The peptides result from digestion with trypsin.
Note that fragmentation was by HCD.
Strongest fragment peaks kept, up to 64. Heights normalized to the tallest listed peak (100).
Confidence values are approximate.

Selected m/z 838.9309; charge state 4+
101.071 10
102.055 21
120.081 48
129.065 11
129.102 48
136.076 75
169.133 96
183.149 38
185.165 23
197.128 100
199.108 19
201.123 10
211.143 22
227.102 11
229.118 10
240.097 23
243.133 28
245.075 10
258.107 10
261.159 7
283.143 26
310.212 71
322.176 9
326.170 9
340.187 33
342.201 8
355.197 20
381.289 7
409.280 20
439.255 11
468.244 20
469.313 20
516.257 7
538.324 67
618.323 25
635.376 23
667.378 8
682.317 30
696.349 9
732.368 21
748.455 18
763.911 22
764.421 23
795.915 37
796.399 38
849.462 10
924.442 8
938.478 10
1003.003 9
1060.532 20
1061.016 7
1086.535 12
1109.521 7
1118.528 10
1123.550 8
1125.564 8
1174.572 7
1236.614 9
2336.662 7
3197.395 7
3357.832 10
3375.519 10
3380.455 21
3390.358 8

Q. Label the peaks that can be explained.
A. {"y(5)": 682.317, "y(9)": 1123.550, "y(13) 2+": 795.915, "y(16) 2+": 938.478, "y(17) 2+": 1003.003, "y(20) 2+": 1174.572, "b(2)": 197.128, "b(3)": 310.212, "b(4)": 409.280, "b(5)": 538.324, "b(6)": 635.376, "b(7)": 748.455, "y(1)-H2O": 129.102, "y(5)-CH4SO": 618.323, "y(6)-CH4SO": 732.368, "y(19)-NH3 2+": 1109.521, "a(2)": 169.133, "internal PL-CO": 183.149, "internal EP-CO": 199.108, "internal VE-CO": 201.123, "internal PL": 211.143, "internal EP": 227.102, "internal VE": 229.118, "internal EQ-H2O": 240.097, "internal LE": 243.133, "internal DE": 245.075, "internal EQ": 258.107, "internal EPL-H2O": 322.176, "internal VEP": 326.170, "internal EPL": 340.187, "internal IVE": 342.201, "internal PEK": 355.197, "internal IVEP": 439.255, "internal PLEQ": 468.244, "internal PEKLAQ": 667.378, "internal PLEQLD": 696.349, "imm(Q)": 101.071, "imm(E)": 102.055, "imm(Y)": 136.076}

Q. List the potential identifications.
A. PVIVEPLEQLDDEDGLPEKLAQKNPM(ox)YQK 99%

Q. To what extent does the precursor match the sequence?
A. The computed m/z is 838.9300; the error is therefore +1.1 ppm.